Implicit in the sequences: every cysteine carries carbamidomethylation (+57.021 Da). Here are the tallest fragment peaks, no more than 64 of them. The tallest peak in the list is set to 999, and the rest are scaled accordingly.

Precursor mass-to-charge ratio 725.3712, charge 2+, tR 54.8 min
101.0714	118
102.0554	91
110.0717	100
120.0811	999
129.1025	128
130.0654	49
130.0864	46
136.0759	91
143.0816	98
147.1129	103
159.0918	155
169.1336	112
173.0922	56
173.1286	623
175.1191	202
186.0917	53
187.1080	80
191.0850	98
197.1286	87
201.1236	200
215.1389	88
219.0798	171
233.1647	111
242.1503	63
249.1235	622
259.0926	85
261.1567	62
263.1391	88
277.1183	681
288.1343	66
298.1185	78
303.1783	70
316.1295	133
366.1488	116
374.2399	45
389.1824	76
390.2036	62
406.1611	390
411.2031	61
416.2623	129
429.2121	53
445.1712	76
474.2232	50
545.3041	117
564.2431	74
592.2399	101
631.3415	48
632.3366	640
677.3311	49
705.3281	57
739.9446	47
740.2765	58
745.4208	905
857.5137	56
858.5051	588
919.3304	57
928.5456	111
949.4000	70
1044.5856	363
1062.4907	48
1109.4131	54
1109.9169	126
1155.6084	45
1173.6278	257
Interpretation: FEEWLLSELQR (0.99)
Elemental formula: C67H100N16O20
Theoretical neutral mass: 1448.7300 Da
Matched intensity: 75%
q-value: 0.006
Observed mass: 1448.728 Da
Termini: one end was not made by the enzyme
Fragment matches: 120.0811 -> imm. F, 745.4208 -> y6, 277.1183 -> b2, 632.3366 -> y5, 173.1286 -> int LS-CO, 249.1235 -> a2, 858.5051 -> y7, 406.1611 -> b3, 1044.5856 -> y8, 1173.6278 -> y9, 175.1191 -> y1, 201.1236 -> int LS, 159.0918 -> imm. W, 316.1295 -> int EW, 416.2623 -> y3, 101.0714 -> imm. Q, 545.3041 -> y4, 592.2399 -> b4, 102.0554 -> imm. E, 259.0926 -> int EE, 298.1185 -> int EW-H2O, 445.1712 -> int EEW, 564.2431 -> a4, 303.1783 -> y2, 288.1343 -> int EW-CO, 242.1503 -> int LQ, 411.2031 -> int EWL-H2O, 705.3281 -> b5, 429.2121 -> int EWL, 677.3311 -> a5, 1155.6084 -> y9-H2O

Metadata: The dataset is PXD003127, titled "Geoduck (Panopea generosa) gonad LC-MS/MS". The protease here was trypsin. Mass spectrometer Q Exactive, fragmentation HCD.